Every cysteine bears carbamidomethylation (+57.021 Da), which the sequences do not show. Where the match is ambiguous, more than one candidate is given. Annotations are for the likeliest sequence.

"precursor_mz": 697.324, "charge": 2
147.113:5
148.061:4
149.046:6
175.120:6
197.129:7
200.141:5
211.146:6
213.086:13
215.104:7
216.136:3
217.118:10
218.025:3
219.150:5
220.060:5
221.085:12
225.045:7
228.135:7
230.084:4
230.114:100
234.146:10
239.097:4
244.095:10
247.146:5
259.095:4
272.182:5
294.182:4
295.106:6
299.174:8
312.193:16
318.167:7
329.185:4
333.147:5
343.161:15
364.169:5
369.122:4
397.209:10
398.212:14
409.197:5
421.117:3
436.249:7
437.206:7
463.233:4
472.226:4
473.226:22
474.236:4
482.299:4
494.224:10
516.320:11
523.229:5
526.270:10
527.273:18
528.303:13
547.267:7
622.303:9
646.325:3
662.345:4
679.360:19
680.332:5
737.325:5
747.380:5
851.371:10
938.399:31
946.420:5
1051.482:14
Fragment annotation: y1 = 175.120, y4 = 523.229, y5 = 622.303, y6 = 737.325, y7 = 851.371, y8 = 938.399, y9 = 1051.482, b2 = 215.104, b3 = 343.161
Shortlist:
1. VDQLSNDVNAM(diox)R - good, 85%
Calculated monoisotopic mass: 1392.6303 Da
Bonds covered: 8 of 11
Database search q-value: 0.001
Protein match: Major outer membrane lipoprotein Lpp (lpp, P69778)
Protein's organism: Escherichia coli
Measured neutral mass: 1392.633 Da

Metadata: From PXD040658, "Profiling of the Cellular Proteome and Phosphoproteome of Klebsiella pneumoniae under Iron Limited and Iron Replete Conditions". Taxon: Escherichia coli. Experimental condition: strain: ATCC 700721; material: cells; treatment: iron replete (10 µM FeSO4); medium: M9 minimal medium; extract: phosphopeptide enrichment (TiO2). The proteins had been digested by trypsin. Instrument used: Orbitrap Exploris 240. Fragmentation used: HCD.